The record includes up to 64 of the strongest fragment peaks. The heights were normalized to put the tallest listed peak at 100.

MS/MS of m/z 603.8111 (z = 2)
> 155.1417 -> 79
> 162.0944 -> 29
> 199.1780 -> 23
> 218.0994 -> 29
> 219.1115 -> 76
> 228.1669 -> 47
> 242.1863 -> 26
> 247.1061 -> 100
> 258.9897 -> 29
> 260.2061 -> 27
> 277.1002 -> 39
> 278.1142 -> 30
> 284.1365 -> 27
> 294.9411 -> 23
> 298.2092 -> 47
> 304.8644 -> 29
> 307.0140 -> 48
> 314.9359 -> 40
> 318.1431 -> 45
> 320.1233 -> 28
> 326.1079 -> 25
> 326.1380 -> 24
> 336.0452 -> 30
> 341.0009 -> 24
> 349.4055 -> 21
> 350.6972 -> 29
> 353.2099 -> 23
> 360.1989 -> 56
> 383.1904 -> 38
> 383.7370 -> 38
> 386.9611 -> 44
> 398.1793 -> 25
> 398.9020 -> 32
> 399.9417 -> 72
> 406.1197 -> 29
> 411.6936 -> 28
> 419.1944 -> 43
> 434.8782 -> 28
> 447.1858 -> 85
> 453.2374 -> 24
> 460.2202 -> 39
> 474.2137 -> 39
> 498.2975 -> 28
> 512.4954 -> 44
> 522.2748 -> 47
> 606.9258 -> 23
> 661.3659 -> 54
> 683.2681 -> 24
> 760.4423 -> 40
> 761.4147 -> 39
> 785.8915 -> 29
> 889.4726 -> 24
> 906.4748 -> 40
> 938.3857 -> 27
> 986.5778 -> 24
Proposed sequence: [Delta:H(2)C(2)]-YGAEVYHTLK
Conf.: 0.65
Next best: other (prob. 0.35)
Neutral mass: 1205.608 Da
Fragment ions: {"498.2975": "y4", "661.3659": "y5", "889.4726": "y7", "247.1061": "b2", "318.1431": "b3", "447.1858": "b4", "474.2137": "b8^2+", "242.1863": "y2-18", "219.1115": "a2"}

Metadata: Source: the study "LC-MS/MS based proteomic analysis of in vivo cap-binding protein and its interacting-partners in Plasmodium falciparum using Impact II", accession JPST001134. The sample was taken from Plasmodium falciparum 3D7. Sample details: strain: 3D7. Digestion protease: trypsin. Run on impact II.